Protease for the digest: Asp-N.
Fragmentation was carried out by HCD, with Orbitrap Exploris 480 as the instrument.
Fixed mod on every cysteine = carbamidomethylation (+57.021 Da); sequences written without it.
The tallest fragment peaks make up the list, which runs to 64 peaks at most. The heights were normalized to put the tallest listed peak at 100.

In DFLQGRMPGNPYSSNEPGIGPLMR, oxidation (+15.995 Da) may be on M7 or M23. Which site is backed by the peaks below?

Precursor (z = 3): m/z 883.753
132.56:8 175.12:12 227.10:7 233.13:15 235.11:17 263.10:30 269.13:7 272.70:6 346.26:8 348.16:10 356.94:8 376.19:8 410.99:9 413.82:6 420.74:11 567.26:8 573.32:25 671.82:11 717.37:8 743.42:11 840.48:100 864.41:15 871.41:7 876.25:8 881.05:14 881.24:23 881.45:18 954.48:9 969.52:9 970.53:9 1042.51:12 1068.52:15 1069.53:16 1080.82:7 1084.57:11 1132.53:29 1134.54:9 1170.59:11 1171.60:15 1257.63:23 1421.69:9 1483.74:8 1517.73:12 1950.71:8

The signal assigned to y(5) at 573.32, y(8) at 840.48 and b(10) at 1132.53 is compatible with M7 and not with M23. M7 is the site: DFLQGRM[Oxidation]PGNPYSSNEPGIGPLMR.

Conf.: 99%
Ions assigned: y(1) (175.12), internal EP (227.10), a(2) (235.11), b(2) (263.10), internal PGN (269.13), internal PYS (348.16), b(3) (376.19), y(8)(2+) (420.74), y(5) (573.32), b(6) (717.37), y(7) (743.42), y(8) (840.48), b(7) (864.41), b(9)-CH4SO (954.48), y(9) (969.52), y(9) isotope (970.53), b(10)-CH4SO (1068.52), b(10)-CH4SO isotope (1069.53), b(10) (1132.53), y(11) (1170.59), y(11) isotope (1171.60), y(12) (1257.63), y(14) (1517.73)